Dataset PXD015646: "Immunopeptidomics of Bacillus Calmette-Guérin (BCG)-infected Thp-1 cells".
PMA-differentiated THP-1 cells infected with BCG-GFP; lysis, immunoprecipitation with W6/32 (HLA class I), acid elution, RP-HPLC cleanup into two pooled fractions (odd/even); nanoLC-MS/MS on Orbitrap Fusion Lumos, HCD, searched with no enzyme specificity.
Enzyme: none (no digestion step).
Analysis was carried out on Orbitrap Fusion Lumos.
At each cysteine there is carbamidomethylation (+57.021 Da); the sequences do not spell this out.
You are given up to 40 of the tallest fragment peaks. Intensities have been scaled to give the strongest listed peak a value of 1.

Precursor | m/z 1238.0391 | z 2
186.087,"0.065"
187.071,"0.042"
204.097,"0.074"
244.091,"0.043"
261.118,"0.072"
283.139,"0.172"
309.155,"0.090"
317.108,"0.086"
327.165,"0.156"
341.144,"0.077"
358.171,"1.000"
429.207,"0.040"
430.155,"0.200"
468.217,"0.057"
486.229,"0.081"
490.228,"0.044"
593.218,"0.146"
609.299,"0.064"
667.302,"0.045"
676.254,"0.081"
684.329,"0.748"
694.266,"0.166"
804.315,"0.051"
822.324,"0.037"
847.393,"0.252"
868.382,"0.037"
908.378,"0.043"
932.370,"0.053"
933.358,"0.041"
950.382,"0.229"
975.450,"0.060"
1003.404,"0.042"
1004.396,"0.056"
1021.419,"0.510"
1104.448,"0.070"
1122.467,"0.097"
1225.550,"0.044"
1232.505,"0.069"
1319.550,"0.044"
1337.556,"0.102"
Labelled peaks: 186.087 = y2-H2O; 187.071 = y2-NH3; 204.097 = y2; 244.091 = y3-NH3; 261.118 = y3; 283.139 = QPG internal; 309.155 = PTQ-H2O internal; 317.108 = SND internal; 327.165 = PTQ internal; 341.144 = y4-NH3; 358.171 = y4; 429.207 = TQQA internal; 430.155 = b4; 486.229 = y5; 490.228 = YPTQ internal; 593.218 = b5; 609.299 = PTQPGQ internal; 667.302 = y7-NH3; 676.254 = b6-H2O; 684.329 = y7; 694.266 = b6; 804.315 = b7-H2O; 822.324 = b7; 847.393 = y8; 932.370 = b8-H2O; 933.358 = b8-NH3; 950.382 = b8; 975.450 = y10; 1003.404 = b9-H2O; 1004.396 = b9-NH3; 1021.419 = b9; 1104.448 = b10-H2O; 1122.467 = b10; 1225.550 = y12; 1232.505 = b11-H2O; 1319.550 = b12-H2O; 1337.556 = b12
Proposed peptide: (+42.01)-ASNDYTQQATQSYGAYPTQPGQG (0.99)
Mods: acetylation on the N-terminus; Formula: C105H151N29O41; Calculated monoisotopic mass: 2474.0622 Da; Precursor mass error: +0.6 ppm; Bonds covered: 16 of 22; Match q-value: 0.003; Protein match: RNA-binding protein FUS (FUS, P35637); Observed mass: 2474.064 Da